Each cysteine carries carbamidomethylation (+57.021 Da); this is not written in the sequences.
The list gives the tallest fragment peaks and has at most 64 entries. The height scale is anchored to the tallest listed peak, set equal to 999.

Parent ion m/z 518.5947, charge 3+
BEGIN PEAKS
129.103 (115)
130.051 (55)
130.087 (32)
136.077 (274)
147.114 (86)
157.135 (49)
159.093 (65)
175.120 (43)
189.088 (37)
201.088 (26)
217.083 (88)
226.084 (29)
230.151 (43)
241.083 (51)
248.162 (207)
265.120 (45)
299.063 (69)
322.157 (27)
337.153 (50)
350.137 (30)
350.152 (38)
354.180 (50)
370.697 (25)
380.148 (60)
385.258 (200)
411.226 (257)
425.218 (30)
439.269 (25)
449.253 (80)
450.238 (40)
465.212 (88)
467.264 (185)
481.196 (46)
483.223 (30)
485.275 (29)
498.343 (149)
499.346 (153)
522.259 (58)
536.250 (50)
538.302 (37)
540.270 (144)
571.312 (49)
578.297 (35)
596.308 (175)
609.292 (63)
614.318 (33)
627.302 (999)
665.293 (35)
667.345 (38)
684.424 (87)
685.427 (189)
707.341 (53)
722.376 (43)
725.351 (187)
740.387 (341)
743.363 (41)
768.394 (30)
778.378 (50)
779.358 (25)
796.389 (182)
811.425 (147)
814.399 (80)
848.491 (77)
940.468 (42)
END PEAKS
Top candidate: ENKLEEALSEYTK - 99%
Molecular formula: C67H108N16O26
Monoisotopic mass: 1552.7621 Da
Precursor error: +0.1 ppm
Intensity explained: 67%
Peak assignments:
129.103: y1-H2O
130.087: y1-NH3
136.077: Imm-Y
147.114: y1
189.088: SE-CO internal
201.088: EA internal
217.083: SE internal
226.084: b2-H2O
230.151: y2-H2O
248.162: y2
265.120: YT internal
354.180: b3-H2O
370.697: y6²⁺
380.148: SEY internal
411.226: y3
467.264: b4-H2O
481.196: SEYT internal
485.275: b4
522.259: y4-H2O
540.270: y4
596.308: b5-H2O
609.292: y5-H2O
614.318: b5
627.302: y5
722.376: y6-H2O
725.351: b6-H2O
740.387: y6
743.363: b6
796.389: b7-H2O
811.425: y7
814.399: b7
940.468: y8

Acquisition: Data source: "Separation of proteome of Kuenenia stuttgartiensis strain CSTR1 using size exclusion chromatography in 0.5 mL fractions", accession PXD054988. Source species: Candidatus Kuenenia stuttgartensis. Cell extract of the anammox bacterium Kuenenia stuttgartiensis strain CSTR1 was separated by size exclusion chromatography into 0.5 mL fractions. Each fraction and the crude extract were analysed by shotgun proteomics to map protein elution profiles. Conditions of this sample: run type: fraction series; strain: CSTR1; material: cell extract; extract: size exclusion fraction F3 (0.5 mL); fraction: F3. The protein sample was treated with trypsin for digestion. The instrument in this experiment was Orbitrap Fusion; ions were fragmented by HCD.